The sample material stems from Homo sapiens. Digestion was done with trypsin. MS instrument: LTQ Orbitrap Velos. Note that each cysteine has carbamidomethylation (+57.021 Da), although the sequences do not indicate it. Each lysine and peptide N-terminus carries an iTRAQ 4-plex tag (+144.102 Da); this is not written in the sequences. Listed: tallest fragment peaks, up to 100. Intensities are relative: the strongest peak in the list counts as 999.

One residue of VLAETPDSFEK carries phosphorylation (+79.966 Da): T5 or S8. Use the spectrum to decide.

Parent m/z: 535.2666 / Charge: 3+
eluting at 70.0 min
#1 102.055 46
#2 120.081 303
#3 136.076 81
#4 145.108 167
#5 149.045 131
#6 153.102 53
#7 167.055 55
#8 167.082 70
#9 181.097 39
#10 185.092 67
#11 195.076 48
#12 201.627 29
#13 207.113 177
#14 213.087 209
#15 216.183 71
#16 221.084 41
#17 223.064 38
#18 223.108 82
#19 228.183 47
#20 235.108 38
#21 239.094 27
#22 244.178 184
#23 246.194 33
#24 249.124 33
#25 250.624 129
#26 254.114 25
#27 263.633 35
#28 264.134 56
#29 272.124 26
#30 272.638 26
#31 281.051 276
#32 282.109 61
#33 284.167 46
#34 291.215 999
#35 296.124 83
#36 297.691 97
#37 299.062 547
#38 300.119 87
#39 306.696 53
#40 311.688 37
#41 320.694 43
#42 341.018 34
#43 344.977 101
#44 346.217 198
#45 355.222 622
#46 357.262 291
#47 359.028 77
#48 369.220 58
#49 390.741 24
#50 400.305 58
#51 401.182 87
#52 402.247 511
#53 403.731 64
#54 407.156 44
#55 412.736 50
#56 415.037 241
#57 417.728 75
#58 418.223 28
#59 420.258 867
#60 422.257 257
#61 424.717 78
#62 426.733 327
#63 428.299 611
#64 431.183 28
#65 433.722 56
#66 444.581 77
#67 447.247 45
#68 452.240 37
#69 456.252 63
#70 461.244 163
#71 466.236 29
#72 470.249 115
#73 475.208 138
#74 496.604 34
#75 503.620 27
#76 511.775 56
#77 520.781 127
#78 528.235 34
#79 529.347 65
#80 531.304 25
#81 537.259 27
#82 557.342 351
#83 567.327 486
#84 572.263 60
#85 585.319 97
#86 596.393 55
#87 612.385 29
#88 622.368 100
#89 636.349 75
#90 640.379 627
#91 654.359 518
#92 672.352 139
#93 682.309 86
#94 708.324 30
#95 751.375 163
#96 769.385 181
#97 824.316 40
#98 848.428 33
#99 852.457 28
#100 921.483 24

Compatible with y6²⁺ at 433.722, y4 at 654.359 and y5 at 769.385: T5. Not compatible: S8. The modification sits at T5, so the peptide is VLAET[Phospho]PDSFEK.

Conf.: confident
Labelled peaks:
- 102.055: imm E
- 120.081: imm F
- 145.108: whole tag
- 185.092: internal PD-CO
- 201.627: y2-H2O²⁺
- 207.113: internal SF-CO
- 213.087: internal PD
- 216.183: a1
- 235.108: internal SF
- 244.178: b1
- 282.109: internal PDS-H2O
- 284.167: y3²⁺
- 291.215: y1
- 300.119: internal PDS
- 357.262: b2
- 400.305: a3
- 402.247: y2-H2O
- 420.258: y2
- 424.717: y6-H2O²⁺
- 428.299: b3
- 433.722: y6²⁺
- 529.347: a4
- 557.342: b4
- 567.327: y3
- 636.349: y4-H2O
- 640.379: b5-H3PO4
- 654.359: y4
- 751.375: y5-H2O
- 769.385: y5
- 848.428: y6-H2O
- 852.457: b7-H3PO4